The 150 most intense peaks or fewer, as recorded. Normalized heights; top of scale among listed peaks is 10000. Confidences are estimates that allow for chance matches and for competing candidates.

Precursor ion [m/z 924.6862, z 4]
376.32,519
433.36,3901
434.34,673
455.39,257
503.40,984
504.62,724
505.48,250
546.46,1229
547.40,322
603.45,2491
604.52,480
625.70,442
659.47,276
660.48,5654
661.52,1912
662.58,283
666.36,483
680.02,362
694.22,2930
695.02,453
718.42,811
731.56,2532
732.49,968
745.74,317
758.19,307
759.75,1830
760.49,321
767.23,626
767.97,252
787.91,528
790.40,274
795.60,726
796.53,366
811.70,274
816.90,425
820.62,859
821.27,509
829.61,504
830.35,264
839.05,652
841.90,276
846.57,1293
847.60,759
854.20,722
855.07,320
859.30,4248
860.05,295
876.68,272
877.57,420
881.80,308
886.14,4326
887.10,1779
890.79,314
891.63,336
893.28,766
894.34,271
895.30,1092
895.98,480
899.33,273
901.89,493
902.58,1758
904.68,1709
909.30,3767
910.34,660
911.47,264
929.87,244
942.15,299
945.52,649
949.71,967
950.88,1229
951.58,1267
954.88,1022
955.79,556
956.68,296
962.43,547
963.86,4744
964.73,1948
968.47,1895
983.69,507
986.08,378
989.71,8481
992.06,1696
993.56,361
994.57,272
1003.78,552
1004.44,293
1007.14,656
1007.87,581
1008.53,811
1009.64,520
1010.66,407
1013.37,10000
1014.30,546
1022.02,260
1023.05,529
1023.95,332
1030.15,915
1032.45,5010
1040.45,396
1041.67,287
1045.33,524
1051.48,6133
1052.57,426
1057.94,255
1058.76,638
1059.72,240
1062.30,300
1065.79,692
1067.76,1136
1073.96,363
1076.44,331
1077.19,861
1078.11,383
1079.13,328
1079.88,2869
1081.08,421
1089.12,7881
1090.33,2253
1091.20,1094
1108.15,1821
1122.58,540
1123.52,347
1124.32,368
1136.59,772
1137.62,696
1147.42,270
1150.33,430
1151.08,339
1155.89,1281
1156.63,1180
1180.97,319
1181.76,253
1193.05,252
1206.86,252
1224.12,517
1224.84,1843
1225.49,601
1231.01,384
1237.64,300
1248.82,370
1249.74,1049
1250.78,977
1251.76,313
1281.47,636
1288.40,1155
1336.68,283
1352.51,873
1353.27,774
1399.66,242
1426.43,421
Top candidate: [TMT6plex]-GTDYENVQIHMGTIHPEFC[Carbamidomethyl]DEM[Oxidation]DAGGLGK[TMT6plex] - 0.99
Formula: C152[13C]8H245N39[15N]2O53S3; Error: +1.3 ppm; Matched intensity: 32%; Protein: Chromosome alignment-maintaining phosphoprotein 1 (CHAMP1, Q96JM3); Organism: Homo sapiens; Order taken from the database: G1-D3, E5-V7, G12-I14, P16-C19
What each peak is:
660.48 → y5
963.86 → b15++
886.14 → y14++
433.36 → y2
694.22 → b10++
731.56 → y6
603.45 → y4
661.52 → y5 isotope
759.75 → b11++
846.57 → y7
1155.89 → y19++
950.88 → b22+++
546.46 → y3
1067.76 → b17-H2O++
895.30 → b14++
1249.74 → b9
503.40 → b3
1250.78 → b9 isotope
732.49 → y6 isotope
1352.51 → b21++
820.62 → b19+++
1008.53 → b7
1136.59 → b8
847.60 → y7 isotope
1137.62 → b8 isotope
434.34 → y2 isotope
1122.58 → y9
1009.64 → b7 isotope
376.32 → y1
666.36 → b4
604.52 → y4 isotope
993.56 → y8
1123.52 → y9 isotope
547.40 → y3 isotope
1237.64 → y10
994.57 → y8 isotope

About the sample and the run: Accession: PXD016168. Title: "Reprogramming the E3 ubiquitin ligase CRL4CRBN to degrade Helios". Taxonomy: Homo sapiens. Cleavage enzyme: trypsin. The measurements used Orbitrap Fusion Lumos as the mass spectrometer and CID for fragmentation. MS2 resolution: low (0.5 m/z tolerance).